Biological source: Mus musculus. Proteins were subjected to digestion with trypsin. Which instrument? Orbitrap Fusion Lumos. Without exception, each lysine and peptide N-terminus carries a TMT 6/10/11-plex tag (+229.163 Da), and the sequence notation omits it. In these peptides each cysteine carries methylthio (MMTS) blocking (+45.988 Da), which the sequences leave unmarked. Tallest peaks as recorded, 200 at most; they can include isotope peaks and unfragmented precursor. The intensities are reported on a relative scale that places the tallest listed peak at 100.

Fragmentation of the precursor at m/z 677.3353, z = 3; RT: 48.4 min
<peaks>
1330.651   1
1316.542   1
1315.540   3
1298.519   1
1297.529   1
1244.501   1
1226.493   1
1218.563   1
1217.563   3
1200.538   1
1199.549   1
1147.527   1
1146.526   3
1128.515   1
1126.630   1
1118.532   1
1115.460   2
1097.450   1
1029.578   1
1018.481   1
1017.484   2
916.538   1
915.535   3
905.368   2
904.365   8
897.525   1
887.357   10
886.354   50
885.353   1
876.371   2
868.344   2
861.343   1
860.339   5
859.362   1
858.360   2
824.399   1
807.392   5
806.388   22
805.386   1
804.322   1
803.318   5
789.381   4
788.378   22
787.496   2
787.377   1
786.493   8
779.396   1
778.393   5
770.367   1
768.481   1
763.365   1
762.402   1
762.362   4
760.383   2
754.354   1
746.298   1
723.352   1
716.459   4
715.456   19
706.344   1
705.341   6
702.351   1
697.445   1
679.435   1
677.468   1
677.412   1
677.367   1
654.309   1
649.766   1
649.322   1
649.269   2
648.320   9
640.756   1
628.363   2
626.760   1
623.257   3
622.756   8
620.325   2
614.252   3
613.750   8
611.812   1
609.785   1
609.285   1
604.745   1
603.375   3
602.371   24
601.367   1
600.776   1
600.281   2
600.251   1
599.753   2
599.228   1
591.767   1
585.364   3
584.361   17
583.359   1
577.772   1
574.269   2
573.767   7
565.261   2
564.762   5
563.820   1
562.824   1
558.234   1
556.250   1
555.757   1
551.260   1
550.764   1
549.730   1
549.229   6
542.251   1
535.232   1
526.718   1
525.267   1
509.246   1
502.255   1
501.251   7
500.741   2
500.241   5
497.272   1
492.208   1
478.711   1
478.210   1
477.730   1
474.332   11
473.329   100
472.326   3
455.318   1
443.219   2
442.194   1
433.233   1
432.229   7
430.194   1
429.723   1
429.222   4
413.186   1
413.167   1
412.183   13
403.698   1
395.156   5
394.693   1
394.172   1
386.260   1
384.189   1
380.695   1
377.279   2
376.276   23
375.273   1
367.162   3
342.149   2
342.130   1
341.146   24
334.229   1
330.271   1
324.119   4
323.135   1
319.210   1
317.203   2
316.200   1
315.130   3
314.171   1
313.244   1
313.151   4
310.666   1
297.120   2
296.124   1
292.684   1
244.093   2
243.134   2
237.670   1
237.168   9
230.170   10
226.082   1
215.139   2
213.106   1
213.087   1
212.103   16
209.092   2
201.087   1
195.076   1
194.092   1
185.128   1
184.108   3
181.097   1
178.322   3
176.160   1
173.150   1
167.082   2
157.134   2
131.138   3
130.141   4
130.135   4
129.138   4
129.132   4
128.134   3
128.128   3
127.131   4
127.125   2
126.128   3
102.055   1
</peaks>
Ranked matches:
1) SDS(ph)FGTPNEAIEPK (prob. 99%)
Molecular formula: C80[13C]8H139N18[15N]2O32P | Error: +1.5 ppm | Share of listed intensity explained: 73% | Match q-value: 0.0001 | Precursor neutral mass: 2028.984 Da
Annotation: 102.055 (imm E) | 126.128 (reporter) | 127.125 (reporter) | 127.131 (reporter) | 128.128 (reporter) | 128.134 (reporter) | 129.132 (reporter) | 129.138 (reporter) | 130.135 (reporter) | 130.141 (reporter) | 131.138 (reporter) | 157.134 (internal AI-28) | 184.108 (internal PN-28) | 185.128 (internal AI) | 201.087 (internal EA) | 212.103 (internal PN) | 213.106 (internal PN M+1) | 215.139 (internal IE-28) | 226.082 (internal NE-18) | 230.170 (tag ion) | 237.168 (y2^2) | 237.670 (y2^2 M+1) | 243.134 (internal IE) | 244.093 (internal NE) | 292.684 (y3-18^2) | 297.120 (internal NEA-18) | 313.151 (internal TPN) | 314.171 (internal EAI) | 315.130 (internal NEA) | 317.203 (b1) | 323.135 (internal PNE-18) | 341.146 (internal PNE) | 342.149 (internal PNE M+1) | 376.276 (y1) | 377.279 (y1 M+1) | 412.183 (internal PNEA) | 413.186 (internal PNEA M+1) | 432.229 (b2) | 433.233 (b2 M+1) | 442.194 (internal TPNE) | 455.318 (y2-18) | 473.329 (y2) | 474.332 (y2 M+1) | 501.251 (b3-98) | 502.255 (b3-98 M+1) | 525.267 (internal PNEAI) | 563.820 (y8^2) | 584.361 (y3-18) | 585.364 (y3-18 M+1) | 599.228 (b3) | 602.371 (y3) | 603.375 (y3 M+1) | 648.320 (b4-98) | 649.322 (b4-98 M+1) | 654.309 (internal PNEAIE) | 697.445 (y4-18) | 705.341 (b5-98) | 706.344 (b5-98 M+1) | 715.456 (y4) | 716.459 (y4 M+1) | 746.298 (b4) | 768.481 (y5-18) | 786.493 (y5) | 787.496 (y5 M+1) | 803.318 (b5) | 804.322 (b5 M+1) | 806.388 (b6-98) | 807.392 (b6-98 M+1) | 876.371 (a6) | 886.354 (b6-18) | 887.357 (b6-18 M+1) | 897.525 (y6-18) | 904.365 (b6) | 905.368 (b6 M+1) | 915.535 (y6) | 916.538 (y6 M+1) | 1017.484 (b8-98) | 1018.481 (b8-98 M+1) | 1029.578 (y7) | 1097.450 (b8-18) | 1115.460 (b8) | 1126.630 (y8) | 1146.526 (b9-98) | 1147.527 (b9-98 M+1) | 1217.563 (b10-98) | 1218.563 (b10-98 M+1) | 1226.493 (b9-18) | 1244.501 (b9) | 1297.529 (b10-18) | 1315.540 (b10) | 1316.542 (b10 M+1) | 1330.651 (b11-98)